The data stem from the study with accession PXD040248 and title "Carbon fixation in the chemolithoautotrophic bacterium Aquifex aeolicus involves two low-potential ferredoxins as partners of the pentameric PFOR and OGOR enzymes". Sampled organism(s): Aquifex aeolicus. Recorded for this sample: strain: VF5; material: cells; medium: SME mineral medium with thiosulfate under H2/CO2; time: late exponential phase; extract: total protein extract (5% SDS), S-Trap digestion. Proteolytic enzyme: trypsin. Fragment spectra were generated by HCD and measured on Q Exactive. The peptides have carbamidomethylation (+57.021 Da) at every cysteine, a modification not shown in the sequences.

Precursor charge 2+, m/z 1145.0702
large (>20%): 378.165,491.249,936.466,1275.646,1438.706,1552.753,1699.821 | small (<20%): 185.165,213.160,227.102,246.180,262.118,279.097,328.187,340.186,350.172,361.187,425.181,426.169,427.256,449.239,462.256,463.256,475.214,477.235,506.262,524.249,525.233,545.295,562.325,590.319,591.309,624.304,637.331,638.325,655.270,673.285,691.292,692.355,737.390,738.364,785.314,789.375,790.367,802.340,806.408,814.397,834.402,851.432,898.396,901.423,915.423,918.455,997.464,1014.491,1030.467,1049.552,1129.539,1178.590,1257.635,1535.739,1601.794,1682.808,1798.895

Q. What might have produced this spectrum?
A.
1. YDVIVFNYPEIPFTESEVK (prob. 0.99)

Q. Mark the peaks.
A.
  246.180 y2
  462.256 y4
  692.355 y6
  936.466 y8
  1049.552 y9
  1178.590 y10
  1275.646 y11
  638.325 y11^2
  1438.706 y12
  1552.753 y13
  1699.821 y14
  1798.895 y15
  279.097 b2
  378.165 b3
  491.249 b4
  590.319 b5
  737.390 b6
  851.432 b7
  1014.491 b8
  918.455 y8-H2O
  1257.635 y11-H2O
  1535.739 y13-NH3
  1682.808 y14-NH3
  834.402 b7-NH3
  997.464 b8-NH3
  350.172 a3
  463.256 a4
  562.325 a5
  185.165 internal-VI-CO
  213.160 internal-VI
  227.102 internal-PE
  262.118 internal-FN
  328.187 internal-DVI
  340.186 internal-PEI
  361.187 internal-VFN
  425.181 internal-FNY
  427.256 internal-DVIV
  524.249 internal-VFNY
  691.292 internal-PFTESE

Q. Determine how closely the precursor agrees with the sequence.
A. The computed m/z is 1145.0699; the error is therefore +0.3 ppm.

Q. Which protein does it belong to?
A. Uncharacterized protein aq_1776 (aq_1776, O67652), residues 48 to 66.

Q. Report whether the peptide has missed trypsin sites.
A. No missed cleavages.